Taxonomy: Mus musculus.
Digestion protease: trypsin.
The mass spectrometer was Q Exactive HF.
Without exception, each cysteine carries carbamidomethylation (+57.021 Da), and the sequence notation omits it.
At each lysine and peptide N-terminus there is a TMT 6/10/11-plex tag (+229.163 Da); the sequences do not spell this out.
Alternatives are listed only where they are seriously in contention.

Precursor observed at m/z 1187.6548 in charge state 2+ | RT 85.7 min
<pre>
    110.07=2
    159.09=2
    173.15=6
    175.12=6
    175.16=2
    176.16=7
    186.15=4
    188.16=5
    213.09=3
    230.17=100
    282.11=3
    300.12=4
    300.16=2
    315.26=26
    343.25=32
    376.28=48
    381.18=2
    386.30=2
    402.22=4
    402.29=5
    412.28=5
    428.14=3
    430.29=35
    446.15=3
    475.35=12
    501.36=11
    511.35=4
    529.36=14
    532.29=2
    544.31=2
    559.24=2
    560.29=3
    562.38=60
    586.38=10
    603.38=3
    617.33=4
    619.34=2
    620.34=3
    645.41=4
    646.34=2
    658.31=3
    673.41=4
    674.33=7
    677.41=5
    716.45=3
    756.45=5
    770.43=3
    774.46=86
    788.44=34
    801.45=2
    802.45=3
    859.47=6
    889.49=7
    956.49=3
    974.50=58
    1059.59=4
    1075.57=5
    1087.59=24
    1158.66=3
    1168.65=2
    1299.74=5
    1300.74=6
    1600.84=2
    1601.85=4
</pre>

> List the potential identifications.
* ISVGSDADLVIWDPDSVK (secure)

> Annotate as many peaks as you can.
immonium W at 159.09 | internal DP at 213.09 | whole tag at 230.17 | internal PDS-H2O at 282.11 | internal PDS at 300.12 | internal ADL at 300.16 | a1 at 315.26 | b1 at 343.25 | y1 at 376.28 | a2 at 402.29 | b2-H2O at 412.28 | b2 at 430.29 | y2 at 475.35 | a3 at 501.36 | b3-H2O at 511.35 | b3 at 529.36 | y3 at 562.38 | b4 at 586.38 | a5 at 645.41 | b5 at 673.41 | y4 at 677.41 | y5-H2O at 756.45 | b6-H2O at 770.43 | y5 at 774.46 | b6 at 788.44 | b7 at 859.47 | y6 at 889.49 | b8-H2O at 956.49 | b8 at 974.50 | a9 at 1059.59 | y7 at 1075.57 | b9 at 1087.59 | b10-H2O at 1168.65 | b11 at 1299.74 | b11 M+1 at 1300.74 | b13 at 1600.84 | b13 M+1 at 1601.85

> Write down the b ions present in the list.
b1, b2, b3, b4, b5, b6, b7, b8, b9, b11 and b13.

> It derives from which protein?
Dihydropyrimidinase-related protein 2 (Dpysl2, O08553), residues 401 to 418.